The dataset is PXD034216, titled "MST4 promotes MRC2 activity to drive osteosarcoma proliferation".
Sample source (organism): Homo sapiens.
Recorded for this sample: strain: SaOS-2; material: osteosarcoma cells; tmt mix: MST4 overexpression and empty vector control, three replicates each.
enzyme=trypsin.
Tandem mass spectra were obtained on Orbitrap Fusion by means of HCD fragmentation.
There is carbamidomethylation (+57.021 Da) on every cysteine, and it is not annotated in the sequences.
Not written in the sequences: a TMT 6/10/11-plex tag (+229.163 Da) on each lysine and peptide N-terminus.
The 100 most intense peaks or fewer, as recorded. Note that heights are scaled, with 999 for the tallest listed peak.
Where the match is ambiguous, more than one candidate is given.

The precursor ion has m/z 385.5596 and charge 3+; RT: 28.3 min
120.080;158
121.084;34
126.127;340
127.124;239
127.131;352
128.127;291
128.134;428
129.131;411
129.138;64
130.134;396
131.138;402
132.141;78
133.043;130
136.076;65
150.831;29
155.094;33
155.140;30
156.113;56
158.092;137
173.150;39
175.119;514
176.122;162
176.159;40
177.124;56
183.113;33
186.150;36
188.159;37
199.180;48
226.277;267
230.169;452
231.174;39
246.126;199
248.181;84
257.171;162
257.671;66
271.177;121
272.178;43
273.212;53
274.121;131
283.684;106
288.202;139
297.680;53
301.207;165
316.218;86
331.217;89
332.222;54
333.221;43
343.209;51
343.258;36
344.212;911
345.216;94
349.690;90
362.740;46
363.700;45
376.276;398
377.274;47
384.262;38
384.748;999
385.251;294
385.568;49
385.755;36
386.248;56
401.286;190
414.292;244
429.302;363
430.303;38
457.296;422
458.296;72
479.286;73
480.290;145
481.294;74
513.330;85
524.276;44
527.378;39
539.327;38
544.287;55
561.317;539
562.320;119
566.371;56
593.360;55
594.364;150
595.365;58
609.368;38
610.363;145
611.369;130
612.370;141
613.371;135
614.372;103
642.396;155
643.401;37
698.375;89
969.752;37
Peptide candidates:
1. NIHCLIR (99%)
Modifications: only the fixed ones; Elemental formula: C47[13C]4H88N15[15N]O12S; Theoretical neutral mass: 1153.6593 Da; Backbone bonds with an ion: 6 of 6; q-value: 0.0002; Source protein: BMP-2-inducible protein kinase (BMP2K, Q9NSY1); Location: 289-295; Organism: Homo sapiens
Identified fragments: 344.212 = b1, 561.317 = y4, 175.119 = y1, 230.169 = intact tag, 128.134 = reporter ion, 457.296 = b2, 129.131 = reporter ion, 131.138 = reporter ion, 130.134 = reporter ion, 429.302 = a2, 127.131 = reporter ion, 126.127 = reporter ion, 128.127 = reporter ion, 127.124 = reporter ion, 246.126 = int. CL-CO, 401.286 = y3, 176.122 = y1 iso1, 288.202 = y2, 158.092 = y1-NH3, 274.121 = int. CL, 133.043 = Imm-C(cam), 271.177 = y2-NH3, 562.320 = y4 iso1, 345.216 = b1 iso1, 349.690 = y5²⁺, 698.375 = y5, 316.218 = a1, 132.141 = reporter ion iso1, 458.296 = b2 iso1, 129.138 = reporter ion, 544.287 = y4-NH3, 297.680 = b3²⁺, 272.178 = y2-NH3 iso1, 231.174 = intact tag iso1, 430.303 = a2 iso1